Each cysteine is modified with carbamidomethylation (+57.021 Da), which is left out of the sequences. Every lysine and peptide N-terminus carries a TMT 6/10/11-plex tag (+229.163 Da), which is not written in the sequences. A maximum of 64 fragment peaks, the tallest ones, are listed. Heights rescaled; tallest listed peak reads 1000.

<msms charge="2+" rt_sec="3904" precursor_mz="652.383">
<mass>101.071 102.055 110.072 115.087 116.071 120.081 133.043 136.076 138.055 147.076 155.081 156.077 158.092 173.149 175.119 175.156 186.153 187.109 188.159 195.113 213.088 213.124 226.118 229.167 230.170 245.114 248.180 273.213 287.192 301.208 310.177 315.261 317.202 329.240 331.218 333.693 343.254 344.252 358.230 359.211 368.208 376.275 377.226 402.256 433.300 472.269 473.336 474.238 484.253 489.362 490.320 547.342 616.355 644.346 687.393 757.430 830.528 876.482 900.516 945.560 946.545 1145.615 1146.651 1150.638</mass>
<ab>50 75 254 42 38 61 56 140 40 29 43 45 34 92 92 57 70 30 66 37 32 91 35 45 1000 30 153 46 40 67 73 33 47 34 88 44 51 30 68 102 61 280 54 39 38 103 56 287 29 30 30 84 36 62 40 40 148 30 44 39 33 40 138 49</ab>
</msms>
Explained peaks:
ion	m/z
y1 +K	376.275
y2 +N	490.320
y3 +G	547.342
y6 +GLI	830.528
y7 +N[Deamidated]	945.560
b1 +E	359.211
b2 +N[Deamidated]	474.238
b4 +GL	644.346
b5 +I	757.430
a1	331.218
a4	616.355
Imm-E	102.055
intact tag	230.170
Peptide call: EN[Deamidated]GLIGNK [firm, 99%]
PTMs: deamidation on N2 | Formula: C51[13C]8H100N12[15N]2O18 | Explained intensity: 43% | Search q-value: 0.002 | From protein: Transcobalamin 1 (TCN1, A0A9L0T6I6) | Taxon: Equus caballus

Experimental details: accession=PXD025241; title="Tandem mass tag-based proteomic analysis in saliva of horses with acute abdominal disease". The biological source of the sample is Equus caballus. Digestion protease: trypsin. MS/MS acquired on Q Exactive Plus.